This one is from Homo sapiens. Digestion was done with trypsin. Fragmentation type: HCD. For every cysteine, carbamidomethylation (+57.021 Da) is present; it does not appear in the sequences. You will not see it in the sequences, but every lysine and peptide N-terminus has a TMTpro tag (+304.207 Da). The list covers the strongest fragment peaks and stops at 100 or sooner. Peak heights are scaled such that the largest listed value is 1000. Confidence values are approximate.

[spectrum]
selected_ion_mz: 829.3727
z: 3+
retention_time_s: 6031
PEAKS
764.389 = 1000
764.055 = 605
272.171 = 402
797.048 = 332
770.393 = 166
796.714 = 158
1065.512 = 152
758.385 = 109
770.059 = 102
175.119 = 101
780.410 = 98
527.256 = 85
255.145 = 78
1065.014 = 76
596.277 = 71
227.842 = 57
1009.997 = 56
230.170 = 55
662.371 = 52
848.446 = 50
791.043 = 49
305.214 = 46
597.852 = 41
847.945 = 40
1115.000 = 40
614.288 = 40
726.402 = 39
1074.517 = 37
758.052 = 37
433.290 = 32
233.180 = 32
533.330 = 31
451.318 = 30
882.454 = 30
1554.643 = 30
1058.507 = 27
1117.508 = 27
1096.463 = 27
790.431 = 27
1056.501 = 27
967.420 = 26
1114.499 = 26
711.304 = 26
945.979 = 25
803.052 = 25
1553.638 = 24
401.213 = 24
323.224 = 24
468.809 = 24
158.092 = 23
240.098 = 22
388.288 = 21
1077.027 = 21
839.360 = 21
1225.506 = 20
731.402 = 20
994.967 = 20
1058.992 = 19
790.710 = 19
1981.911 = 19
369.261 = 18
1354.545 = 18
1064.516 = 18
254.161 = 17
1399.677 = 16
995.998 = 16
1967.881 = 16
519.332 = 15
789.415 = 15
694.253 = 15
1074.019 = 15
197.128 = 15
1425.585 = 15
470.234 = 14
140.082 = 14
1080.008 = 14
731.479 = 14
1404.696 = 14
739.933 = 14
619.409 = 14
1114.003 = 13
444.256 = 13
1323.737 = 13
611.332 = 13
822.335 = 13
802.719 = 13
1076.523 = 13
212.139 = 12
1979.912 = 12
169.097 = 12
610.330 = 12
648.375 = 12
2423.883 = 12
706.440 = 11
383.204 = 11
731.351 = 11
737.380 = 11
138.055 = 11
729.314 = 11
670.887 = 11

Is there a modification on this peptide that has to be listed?
Yep: phosphorylation on S11 and phosphorylation on S13.

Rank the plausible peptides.
KGAAEEEQQDS[Phospho]GS[Phospho]EPR
Confidence: 0.99
Other contenders: none

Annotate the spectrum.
{"175.12": "y1", "272.17": "y2", "401.21": "y3", "369.26": "b1(2+)", "433.29": "b3(2+)", "468.81": "b4(2+)", "533.33": "b5(2+)", "597.85": "b6(2+)", "1323.74": "b7", "662.37": "b7(2+)", "726.40": "b8(2+)", "790.43": "b9(2+)", "847.95": "b10(2+)", "158.09": "y1-NH3", "254.16": "y2-H2O", "255.15": "y2-NH3", "383.20": "y3-H2O", "470.23": "y4-H3PO4", "527.26": "y5-H3PO4", "694.25": "y6-H3PO4", "882.45": "b11-H3PO4(2+)", "1058.99": "b14-H3PO4(2+)", "796.71": "precursor-H3PO4(3+)", "305.21": "intact tag", "797.05": "precursor-H3PO4(3+) M+1", "848.45": "b10(2+) M+1"}

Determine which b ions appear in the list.
b1, b3, b4, b5, b6, b7, b8, b9 and b10.

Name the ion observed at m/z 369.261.
The ion b1(2+) accounts for m/z 369.261: the first residue (K), charge 2+.